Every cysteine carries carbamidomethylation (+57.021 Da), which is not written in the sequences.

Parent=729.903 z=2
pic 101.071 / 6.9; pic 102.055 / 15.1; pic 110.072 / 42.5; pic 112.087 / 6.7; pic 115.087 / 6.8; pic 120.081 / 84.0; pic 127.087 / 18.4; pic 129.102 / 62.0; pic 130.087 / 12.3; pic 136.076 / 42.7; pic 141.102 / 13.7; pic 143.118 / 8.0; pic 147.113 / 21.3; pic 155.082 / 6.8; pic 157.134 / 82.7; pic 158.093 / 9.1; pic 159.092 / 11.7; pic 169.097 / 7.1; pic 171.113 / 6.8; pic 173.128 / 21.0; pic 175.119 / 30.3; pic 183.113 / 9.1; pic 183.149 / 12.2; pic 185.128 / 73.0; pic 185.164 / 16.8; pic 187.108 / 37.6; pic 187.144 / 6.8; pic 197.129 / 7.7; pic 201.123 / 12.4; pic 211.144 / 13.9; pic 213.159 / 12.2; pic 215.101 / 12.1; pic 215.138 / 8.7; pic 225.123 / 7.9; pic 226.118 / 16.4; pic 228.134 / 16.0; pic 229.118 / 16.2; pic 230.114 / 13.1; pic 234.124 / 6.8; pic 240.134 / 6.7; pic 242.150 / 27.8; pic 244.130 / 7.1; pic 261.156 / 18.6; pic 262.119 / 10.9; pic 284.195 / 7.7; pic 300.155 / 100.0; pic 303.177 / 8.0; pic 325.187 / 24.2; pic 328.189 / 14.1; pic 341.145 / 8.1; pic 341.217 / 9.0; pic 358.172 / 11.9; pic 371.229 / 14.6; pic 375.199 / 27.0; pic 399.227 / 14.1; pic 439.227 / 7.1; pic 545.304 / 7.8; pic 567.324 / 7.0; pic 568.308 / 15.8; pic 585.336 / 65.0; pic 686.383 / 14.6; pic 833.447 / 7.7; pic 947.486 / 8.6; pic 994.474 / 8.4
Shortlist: {"ALDVLNFTPLNNK": 0.99}
Modified residues: none
Molecular formula: C66H107N17O20
Calculated mass: 1457.7878 Da
Bonds covered: 10 of 12
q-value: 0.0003
Peak assignments: {"120.081": "imm(F)", "129.102": "y1-H2O", "130.087": "y1-NH3", "147.113": "y1", "157.134": "a2", "183.149": "int PL-CO", "185.128": "b2", "185.164": "int VL-CO", "187.108": "int DV-CO", "201.123": "int LD-CO", "211.144": "int PL", "213.159": "int VL", "215.101": "int DV", "228.134": "int LN", "229.118": "int LD", "234.124": "int NF-CO", "244.130": "y2-NH3", "261.156": "y2", "262.119": "int NF", "300.155": "b3", "325.187": "int PLN", "328.189": "int LDV", "358.172": "y3-NH3", "371.229": "a4", "375.199": "y3", "399.227": "b4", "439.227": "int PLNN", "568.308": "y5-NH3", "585.336": "y5", "686.383": "y6", "833.447": "y7", "947.486": "y8"}

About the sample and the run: The digest was prepared with trypsin. Acquired with HCD fragmentation.